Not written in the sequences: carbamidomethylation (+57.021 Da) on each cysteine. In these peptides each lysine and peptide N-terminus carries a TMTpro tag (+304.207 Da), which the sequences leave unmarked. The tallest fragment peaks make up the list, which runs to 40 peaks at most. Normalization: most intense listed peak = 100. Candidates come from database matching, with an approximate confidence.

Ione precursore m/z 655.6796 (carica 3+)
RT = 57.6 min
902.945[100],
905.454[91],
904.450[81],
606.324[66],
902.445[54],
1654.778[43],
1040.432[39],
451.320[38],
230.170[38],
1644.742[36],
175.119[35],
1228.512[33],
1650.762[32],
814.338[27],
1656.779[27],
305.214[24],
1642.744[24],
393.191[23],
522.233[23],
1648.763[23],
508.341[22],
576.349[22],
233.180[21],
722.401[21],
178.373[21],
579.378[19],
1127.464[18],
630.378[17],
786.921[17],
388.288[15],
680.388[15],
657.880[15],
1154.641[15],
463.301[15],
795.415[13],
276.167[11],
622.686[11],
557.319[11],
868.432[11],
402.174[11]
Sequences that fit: {"KTSPEYEESMR": "confident"}
Chemical formula: C72[13C]14H139N17[15N]4O28S; Mass error: -0.0 ppm; Matched intensity: 26%; Bond coverage: 8 of 10; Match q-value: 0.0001; Protein: Endoplasmic reticulum resident protein 27 (Erp27, Q9D8U3); Residues: 170-180; Stretches of unproven order: P4-E5, S9-M10
Assigned peaks:
902.945[100] n/a,
905.454[91] n/a,
904.450[81] n/a,
606.324[66] n/a,
902.445[54] n/a,
1654.778[43] n/a,
1040.432[39] y8,
451.320[38] n/a,
230.170[38] n/a,
1644.742[36] n/a,
175.119[35] y1,
1228.512[33] y10,
1650.762[32] n/a,
814.338[27] y6,
1656.779[27] n/a,
305.214[24] intact tag,
1642.744[24] n/a,
393.191[23] y3,
522.233[23] y4,
1648.763[23] n/a,
508.341[22] n/a,
576.349[22] b5++,
233.180[21] n/a,
722.401[21] b7++,
178.373[21] n/a,
579.378[19] n/a,
1127.464[18] y9,
630.378[17] n/a,
786.921[17] b8++,
388.288[15] n/a,
680.388[15] n/a,
657.880[15] b6++,
1154.641[15] n/a,
463.301[15] b3++,
795.415[13] n/a,
276.167[11] n/a,
622.686[11] n/a,
557.319[11] n/a,
868.432[11] n/a,
402.174[11] n/a

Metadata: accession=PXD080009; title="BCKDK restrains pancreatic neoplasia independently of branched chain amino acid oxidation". Derived from Mus musculus. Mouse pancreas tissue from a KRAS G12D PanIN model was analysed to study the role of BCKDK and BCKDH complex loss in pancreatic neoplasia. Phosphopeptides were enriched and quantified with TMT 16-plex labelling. Pancreas ground under liquid nitrogen, lysed with SDC, S-trap tryptic digestion, TMTpro 16-plex labelling, Fe-NTA phosphopeptide enrichment, nanoLC Orbitrap Fusion Lumos with FAIMS, DDA hrMS2. Sample conditions: material: pancreas tissue; extract: phosphopeptide enrichment (Fe-NTA). The peptides result from digestion with trypsin. Spectra were acquired by HCD fragmentation; the instrument was Orbitrap Fusion Lumos.